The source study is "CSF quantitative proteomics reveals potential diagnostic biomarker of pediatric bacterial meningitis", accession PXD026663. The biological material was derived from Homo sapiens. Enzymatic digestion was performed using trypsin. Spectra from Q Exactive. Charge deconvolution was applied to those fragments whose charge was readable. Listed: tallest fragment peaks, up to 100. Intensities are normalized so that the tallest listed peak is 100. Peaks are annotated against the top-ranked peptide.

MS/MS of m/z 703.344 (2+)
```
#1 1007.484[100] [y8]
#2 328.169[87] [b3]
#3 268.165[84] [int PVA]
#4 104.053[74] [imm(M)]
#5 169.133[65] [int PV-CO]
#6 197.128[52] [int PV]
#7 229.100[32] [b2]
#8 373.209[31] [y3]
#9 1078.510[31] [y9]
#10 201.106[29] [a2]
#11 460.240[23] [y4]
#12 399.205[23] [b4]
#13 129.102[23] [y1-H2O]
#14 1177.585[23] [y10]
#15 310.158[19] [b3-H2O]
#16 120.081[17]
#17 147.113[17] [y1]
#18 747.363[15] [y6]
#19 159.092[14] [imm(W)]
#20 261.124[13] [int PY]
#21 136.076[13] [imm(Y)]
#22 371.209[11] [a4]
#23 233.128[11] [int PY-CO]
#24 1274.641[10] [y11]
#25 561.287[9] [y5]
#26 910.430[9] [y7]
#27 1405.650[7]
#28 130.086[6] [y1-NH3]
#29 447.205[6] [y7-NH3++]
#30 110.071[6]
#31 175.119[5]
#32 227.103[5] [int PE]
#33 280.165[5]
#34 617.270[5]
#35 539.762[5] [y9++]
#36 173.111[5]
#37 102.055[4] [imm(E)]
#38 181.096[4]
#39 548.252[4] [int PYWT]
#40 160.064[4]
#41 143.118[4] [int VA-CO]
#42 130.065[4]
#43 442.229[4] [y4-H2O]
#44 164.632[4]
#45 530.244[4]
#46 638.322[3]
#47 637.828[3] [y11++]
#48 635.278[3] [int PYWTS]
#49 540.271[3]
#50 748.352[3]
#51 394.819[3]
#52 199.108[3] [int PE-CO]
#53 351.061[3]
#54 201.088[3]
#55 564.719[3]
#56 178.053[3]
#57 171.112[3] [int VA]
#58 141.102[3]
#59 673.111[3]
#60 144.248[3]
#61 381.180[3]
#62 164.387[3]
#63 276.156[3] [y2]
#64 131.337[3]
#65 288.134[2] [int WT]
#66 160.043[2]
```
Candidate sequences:
1) MPVAPYWTSPEK: 99%
Modified residues: none
Theoretical neutral mass: 1404.6748 Da
Matched intensity: 88%
Bonds covered: 11 of 11
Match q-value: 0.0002
Protein match: Fibroblast growth factor receptor 1 (FGFR1, P11362)
Location: 149-160
Precursor neutral mass: 1404.673 Da
Order not fixed by the main ion series: none